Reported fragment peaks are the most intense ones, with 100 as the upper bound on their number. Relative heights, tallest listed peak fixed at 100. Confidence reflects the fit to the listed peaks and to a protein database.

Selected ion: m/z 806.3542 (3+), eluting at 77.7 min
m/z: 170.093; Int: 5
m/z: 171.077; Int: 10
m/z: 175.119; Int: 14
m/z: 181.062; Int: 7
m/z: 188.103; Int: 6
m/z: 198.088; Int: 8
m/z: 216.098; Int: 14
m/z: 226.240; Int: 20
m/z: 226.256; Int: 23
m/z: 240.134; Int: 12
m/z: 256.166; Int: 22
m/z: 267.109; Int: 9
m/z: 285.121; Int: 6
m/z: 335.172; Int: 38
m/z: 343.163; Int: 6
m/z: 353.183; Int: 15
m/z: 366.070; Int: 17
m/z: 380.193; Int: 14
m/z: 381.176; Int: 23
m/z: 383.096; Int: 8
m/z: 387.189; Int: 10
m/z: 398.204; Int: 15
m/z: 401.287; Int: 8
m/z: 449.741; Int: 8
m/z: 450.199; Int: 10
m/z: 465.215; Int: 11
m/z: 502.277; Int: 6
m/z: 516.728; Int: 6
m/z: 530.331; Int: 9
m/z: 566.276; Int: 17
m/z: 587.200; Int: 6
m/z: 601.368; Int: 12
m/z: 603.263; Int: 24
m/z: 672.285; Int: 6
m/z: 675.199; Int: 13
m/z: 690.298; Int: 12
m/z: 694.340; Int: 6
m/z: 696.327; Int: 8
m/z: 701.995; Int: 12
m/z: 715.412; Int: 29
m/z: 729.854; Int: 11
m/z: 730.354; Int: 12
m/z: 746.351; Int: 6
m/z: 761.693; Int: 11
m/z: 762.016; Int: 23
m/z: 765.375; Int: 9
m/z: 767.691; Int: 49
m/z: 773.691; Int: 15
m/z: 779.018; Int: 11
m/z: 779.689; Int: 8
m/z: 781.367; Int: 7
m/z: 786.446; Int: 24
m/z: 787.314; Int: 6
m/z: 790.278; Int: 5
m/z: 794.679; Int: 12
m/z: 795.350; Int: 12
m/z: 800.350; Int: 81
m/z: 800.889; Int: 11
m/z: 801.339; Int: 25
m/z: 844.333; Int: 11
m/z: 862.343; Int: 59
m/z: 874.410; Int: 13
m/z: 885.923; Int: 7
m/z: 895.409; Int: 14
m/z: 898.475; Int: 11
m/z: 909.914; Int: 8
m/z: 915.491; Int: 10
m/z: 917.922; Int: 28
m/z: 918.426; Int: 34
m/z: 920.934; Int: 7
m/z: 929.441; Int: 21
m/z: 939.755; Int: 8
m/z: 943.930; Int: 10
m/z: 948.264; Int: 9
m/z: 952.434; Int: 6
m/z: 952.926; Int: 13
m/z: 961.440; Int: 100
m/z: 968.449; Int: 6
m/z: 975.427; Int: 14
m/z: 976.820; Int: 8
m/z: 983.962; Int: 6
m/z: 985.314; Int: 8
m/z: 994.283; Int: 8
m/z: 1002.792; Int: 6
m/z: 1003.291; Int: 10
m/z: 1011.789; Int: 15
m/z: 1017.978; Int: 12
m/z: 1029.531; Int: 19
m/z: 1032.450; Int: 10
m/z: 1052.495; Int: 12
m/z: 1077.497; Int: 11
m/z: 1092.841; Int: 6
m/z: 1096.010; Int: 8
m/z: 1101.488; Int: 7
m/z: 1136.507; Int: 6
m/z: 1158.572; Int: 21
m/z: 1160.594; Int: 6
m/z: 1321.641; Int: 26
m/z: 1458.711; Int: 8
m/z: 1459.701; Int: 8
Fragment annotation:
175.119 y1 +R
401.287 y3 +II
530.331 y4 +E
601.368 y5 +A
715.412 y6 +N
786.446 y7 +A
915.491 y8 +E
1029.531 y9 +N
1158.572 y10 +E
1321.641 y11 +Y
1458.711 y12 +H
729.854 y12²⁺
765.375 y13²⁺ +A
800.889 y14²⁺ +A
874.410 y15²⁺ +M[+15.9949]
917.922 y16²⁺ +S
961.440 y17²⁺ +S
1017.978 y18²⁺ +I
1101.488 y19²⁺ +S[+79.9663]
216.098 b2 +QS
383.096 b3 +S[+79.9663]
898.475 y8-NH3
449.741 y8-NH3²⁺
885.923 y16-CH4SO²⁺
929.441 y17-CH4SO²⁺
952.434 y17-H2O²⁺
952.926 y17-NH3²⁺
1052.495 y19-H3PO4²⁺
1096.010 y20-H3PO4²⁺
198.088 b2-H2O
285.121 b3-H3PO4
366.070 b3-NH3
398.204 b4-H3PO4
188.103 a2
773.691 p-H3PO4³⁺
800.350 p-H2O³⁺
730.354 y12²⁺ 13C
918.426 y16²⁺ 13C
Best match: QSS[+79.9663]ISSM[+15.9949]AAHYENEANAEIIR [90%]; QS[+79.9663]SISSM[+15.9949]AAHYENEANAEIIR [10%]
Chemical formula: C96H154N29O40PS
Monoisotopic mass: 2416.0366 Da
Bonds covered: 18 of 20
Measured neutral mass: 2416.041 Da

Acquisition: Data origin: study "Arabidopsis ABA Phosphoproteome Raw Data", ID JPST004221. The specimen is from Arabidopsis thaliana. Proteins were digested with trypsin. Mass spectrometer Q Exactive, fragmentation HCD.